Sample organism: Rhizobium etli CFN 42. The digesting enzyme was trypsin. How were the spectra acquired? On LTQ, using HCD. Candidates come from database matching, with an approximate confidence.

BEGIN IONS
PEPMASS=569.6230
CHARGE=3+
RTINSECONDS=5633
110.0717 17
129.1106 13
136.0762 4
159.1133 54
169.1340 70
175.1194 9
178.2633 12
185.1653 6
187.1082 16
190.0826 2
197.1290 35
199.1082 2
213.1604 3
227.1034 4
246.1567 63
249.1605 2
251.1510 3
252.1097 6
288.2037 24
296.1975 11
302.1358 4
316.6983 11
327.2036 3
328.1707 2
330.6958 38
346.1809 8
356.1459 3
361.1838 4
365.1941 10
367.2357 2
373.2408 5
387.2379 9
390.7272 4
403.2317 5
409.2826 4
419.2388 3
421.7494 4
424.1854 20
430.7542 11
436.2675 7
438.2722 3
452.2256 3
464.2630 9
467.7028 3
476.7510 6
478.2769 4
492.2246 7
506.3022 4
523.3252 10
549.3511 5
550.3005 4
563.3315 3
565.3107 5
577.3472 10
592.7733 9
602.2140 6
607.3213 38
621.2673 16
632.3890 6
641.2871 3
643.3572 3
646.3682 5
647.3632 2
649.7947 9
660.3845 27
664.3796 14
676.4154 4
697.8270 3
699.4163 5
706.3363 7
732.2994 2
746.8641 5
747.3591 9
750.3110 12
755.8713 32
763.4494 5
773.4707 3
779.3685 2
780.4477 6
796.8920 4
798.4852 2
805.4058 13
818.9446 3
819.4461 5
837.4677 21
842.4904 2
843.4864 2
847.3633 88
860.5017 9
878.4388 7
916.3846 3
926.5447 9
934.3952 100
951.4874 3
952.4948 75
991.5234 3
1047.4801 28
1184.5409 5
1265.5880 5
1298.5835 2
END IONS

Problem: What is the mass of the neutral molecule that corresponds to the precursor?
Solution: Evaluating 3 × (m/z − 1.00728) gives 1705.847 Da.

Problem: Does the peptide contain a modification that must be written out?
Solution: None to report.

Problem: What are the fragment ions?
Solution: 934.3952 = y8+; 847.3633 = y7+; 169.1340 = a2+; 246.1567 = y2+; 330.6958 = b6++; 197.1290 = b2+; 755.8713 = y13++; 1047.4801 = y9+; 660.3845 = b6+; 424.1854 = y7++; 110.0717 = immonium H; 621.2673 = y5+; 805.4058 = y14++; 750.3110 = y6+; 430.7542 = b8++; 296.1975 = b3+; 523.3252 = b5+; 365.1941 = internal LNH; 387.2379 = b7++; 860.5017 = b8+; 649.7947 = y11++; 592.7733 = y10++; 747.3591 = y13-NH3++; 464.2630 = internal VLNH; 175.1194 = y1+; 706.3363 = y12++; 492.2246 = y4+; 632.3890 = a6+; 185.1653 = internal VL-CO; 602.2140 = internal PEEMD; 252.1097 = internal NH; 1184.5409 = y10+; 746.8641 = y13-H2O++; 796.8920 = y14-NH3++; 227.1034 = internal PE; 421.7494 = b8-H2O++; 361.1838 = y3+; 478.2769 = internal LNHL; 302.1358 = y5-H2O++; 409.2826 = b4+; 506.3022 = b5-NH3+; 327.2036 = internal VLN; 773.4707 = b7+; 213.1604 = internal VL; 697.8270 = y12-NH3++; 916.3846 = y8-H2O+; 356.1459 = internal PEE; 643.3572 = b6-NH3+; 251.1510 = internal HL; 641.2871 = y11-NH3++; 467.7028 = y8++; 452.2256 = internal NHLS; 199.1082 = internal PE-CO; 732.2994 = y6-H2O+; 842.4904 = b8-H2O+; 1298.5835 = y11+

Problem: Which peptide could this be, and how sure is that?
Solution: PVVLNHLSPEEMDAR, very strong

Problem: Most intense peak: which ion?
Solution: The signal at m/z 934.3952 corresponds to y8+, namely the last 8 residues (SPEEMDAR), charge 1+.

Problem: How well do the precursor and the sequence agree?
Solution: Computed m/z 569.6225, giving +0.8 ppm error.